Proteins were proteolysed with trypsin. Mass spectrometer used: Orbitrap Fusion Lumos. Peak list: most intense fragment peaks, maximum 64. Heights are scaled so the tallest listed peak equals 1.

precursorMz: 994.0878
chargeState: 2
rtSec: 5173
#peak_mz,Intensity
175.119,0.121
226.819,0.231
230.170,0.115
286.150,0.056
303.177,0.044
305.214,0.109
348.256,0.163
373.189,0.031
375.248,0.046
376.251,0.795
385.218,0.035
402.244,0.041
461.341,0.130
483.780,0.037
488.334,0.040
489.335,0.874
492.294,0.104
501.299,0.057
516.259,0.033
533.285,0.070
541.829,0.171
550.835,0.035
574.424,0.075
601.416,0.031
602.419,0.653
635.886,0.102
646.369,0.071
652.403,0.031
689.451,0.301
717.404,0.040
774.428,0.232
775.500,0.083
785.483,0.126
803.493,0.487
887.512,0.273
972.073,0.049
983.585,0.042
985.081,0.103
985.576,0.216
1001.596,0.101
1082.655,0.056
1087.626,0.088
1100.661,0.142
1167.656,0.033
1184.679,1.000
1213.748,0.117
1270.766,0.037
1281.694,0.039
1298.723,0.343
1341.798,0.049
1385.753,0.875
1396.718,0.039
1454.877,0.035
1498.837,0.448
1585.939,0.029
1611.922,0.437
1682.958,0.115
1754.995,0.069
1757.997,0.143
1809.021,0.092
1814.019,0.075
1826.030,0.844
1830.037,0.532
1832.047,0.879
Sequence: (tmtpro)-ALISNPTVIGAIMVQR (99%)
PTMs: a TMTpro tag on the N-terminus
Molecular formula: C82[13C]7H156N22[15N]2O24S
Precursor error: -0.5 ppm
Explained intensity: 70%
Bond coverage: 15 of 15
Observed mass: 1986.161 Da
Order taken from the database: none
Marked peaks:
y11: 1184.68
y13: 1385.75
b2: 489.34
b1: 376.25
b3: 602.42
b5: 803.49
y14: 1498.84
y15: 1611.92
y12: 1298.72
b4: 689.45
y8: 887.51
y7: 774.43
parent-NH3 2+: 985.58
a1: 348.26
b8: 1100.66
a2: 461.34
b5-H2O: 785.48
y1: 175.12
b9: 1213.75
cleaved tag: 305.21
parent-H2O 2+: 985.08
b7: 1001.60
y10: 1087.63
a5: 775.50
a3: 574.42
y5: 646.37
y4: 533.29
y2-NH3: 286.15
b8-H2O: 1082.66
b11: 1341.80
y2: 303.18
b7-H2O: 983.59
y3: 402.24
y6: 717.40
y12-NH3: 1281.69
b10: 1270.77
b12: 1454.88
y3-NH3: 385.22
y4-NH3: 516.26
y11-NH3: 1167.66
internal-GAIM: 373.19
b13: 1585.94